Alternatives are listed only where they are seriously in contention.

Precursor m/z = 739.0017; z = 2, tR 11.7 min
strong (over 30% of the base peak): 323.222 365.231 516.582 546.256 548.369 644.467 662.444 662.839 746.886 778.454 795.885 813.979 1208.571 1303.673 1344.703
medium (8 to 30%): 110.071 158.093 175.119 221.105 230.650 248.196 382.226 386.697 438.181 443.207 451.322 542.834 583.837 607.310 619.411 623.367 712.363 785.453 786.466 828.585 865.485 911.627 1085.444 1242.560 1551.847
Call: (tmtpro)-LLLITAPK(tmtpro) [probable]
Modified residues: a TMTpro tag on the N-terminus and a TMTpro tag on K8; Share of listed intensity explained: 14%; Backbone bonds with an ion: 4 of 7; Stretches of unproven order: L1-L3, I4-T5
Assignments:
451.322	y1
548.369	y2
619.411	y3
644.467	b3
911.627	b6-H2O

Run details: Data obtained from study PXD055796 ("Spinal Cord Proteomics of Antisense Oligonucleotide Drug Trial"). The analysed material came from Homo sapiens. The sample: run type: fraction series; material: spinal cord tissue; extract: high-pH reversed-phase peptide fraction; fraction: 58. Proteolytic enzyme: trypsin. MS instrument: Orbitrap Astral | fragmentation: HCD.